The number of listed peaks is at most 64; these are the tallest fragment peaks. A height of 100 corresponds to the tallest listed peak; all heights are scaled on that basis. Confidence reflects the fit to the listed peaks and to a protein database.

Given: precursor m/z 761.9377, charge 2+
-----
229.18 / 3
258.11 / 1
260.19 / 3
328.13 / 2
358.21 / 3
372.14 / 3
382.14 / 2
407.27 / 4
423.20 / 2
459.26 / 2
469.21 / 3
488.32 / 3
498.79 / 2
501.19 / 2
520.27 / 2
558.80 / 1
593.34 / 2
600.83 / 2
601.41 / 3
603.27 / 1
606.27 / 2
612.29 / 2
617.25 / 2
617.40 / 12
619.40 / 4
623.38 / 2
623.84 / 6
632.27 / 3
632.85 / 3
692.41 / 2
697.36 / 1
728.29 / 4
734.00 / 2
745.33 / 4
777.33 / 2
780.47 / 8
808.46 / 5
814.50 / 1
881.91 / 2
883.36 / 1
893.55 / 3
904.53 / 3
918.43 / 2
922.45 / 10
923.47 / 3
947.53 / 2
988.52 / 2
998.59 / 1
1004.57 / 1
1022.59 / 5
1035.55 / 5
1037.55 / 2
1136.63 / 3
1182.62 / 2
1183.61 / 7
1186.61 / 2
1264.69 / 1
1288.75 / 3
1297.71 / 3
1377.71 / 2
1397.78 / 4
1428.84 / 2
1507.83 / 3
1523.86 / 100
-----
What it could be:
- KVIFIDDVLFTGR | 0.90
Mods: none | Precursor error: +3.5 ppm | Bonds covered: 5 of 12 | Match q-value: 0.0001 | Precursor neutral mass: 1521.861 Da | Order taken from the database: K1-I3, L9-R13
Peak labels: 922.45 [y8]; 1035.55 [y9]; 601.41 [b5]; 488.32 [b4]; 692.41 [y6]; 1182.62 [y10]; 593.34 [y5]
Probable second peptide in the scan: MEQNELYPIFLK (2+), giving 260.19 [y2]; 617.40 [y5]; 893.55 [y7]; 1022.59 [y8]; 1136.63 [y9]; 1264.69 [y10]

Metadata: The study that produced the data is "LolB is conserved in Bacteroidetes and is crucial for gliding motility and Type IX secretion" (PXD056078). Material from Flavobacterium johnsoniae was analysed. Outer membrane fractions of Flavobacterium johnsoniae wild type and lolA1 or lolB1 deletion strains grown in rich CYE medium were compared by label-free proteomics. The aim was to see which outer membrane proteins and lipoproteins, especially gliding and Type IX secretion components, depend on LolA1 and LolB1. The digesting enzyme was trypsin. The peptides were measured on timsTOF Pro.